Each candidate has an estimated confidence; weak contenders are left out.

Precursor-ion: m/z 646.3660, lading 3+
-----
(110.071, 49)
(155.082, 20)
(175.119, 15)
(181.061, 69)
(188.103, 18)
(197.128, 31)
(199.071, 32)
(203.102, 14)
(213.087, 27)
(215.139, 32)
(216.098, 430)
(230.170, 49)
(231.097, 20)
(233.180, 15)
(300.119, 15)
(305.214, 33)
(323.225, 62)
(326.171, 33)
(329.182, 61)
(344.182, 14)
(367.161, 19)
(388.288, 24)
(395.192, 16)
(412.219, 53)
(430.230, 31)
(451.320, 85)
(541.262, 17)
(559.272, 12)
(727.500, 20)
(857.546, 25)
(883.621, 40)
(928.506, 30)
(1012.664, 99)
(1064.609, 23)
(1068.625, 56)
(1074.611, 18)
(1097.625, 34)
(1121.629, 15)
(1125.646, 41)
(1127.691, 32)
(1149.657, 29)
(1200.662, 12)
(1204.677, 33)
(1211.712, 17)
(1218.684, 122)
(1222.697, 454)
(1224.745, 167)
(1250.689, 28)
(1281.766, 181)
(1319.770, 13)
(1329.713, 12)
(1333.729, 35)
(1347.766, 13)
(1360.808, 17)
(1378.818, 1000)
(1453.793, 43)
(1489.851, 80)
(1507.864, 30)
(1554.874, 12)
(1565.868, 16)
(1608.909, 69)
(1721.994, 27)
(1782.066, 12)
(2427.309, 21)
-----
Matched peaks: 451.320: y1 +K[TMTpro], 883.621: y2 +K[TMTpro], 1012.664: y3 +E, 1127.691: y4 +D, 1224.745: y5 +P, 1281.766: y6 +G, 1378.818: y7 +P, 1507.864: y8 +E, 1608.909: y9 +T, 1721.994: y10 +I, 216.098: b2 +SQ, 329.182: b3 +I, 430.230: b4 +T, 559.272: b5 +E, 1360.808: y7-H2O, 1489.851: y8-H2O, 199.071: b2-NH3, 412.219: b4-H2O, 541.262: b5-H2O, 188.103: a2, 155.082: PG internal, 197.128: IT-H2O internal, 203.102: TE-CO internal, 213.087: PD internal, 215.139: IT internal, 231.097: TE internal, 326.171: ITE-H2O internal, 344.182: ITE internal, 367.161: PGPD internal, 928.506: PGPDEK[TMTpro] internal, 305.214: cleaved tag
Candidate sequences: {"SQITEPGPDEK[TMTpro]K[TMTpro]": 0.99}
Molecular formula: C72[13C]14H143N17[15N]4O28
Precursor mass error: -0.0 ppm
Intensity explained: 66%
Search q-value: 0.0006

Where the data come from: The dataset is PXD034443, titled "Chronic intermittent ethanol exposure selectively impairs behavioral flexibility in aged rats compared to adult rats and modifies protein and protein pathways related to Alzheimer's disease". The sample was taken from Rattus norvegicus. Conditions of this sample: material: hippocampus; time: young adult (8 weeks old at start); tmt mix: ethanol gavage and water gavage rats; fraction: 14. The proteins underwent trypsin digestion. The instrument used was Q Exactive HF.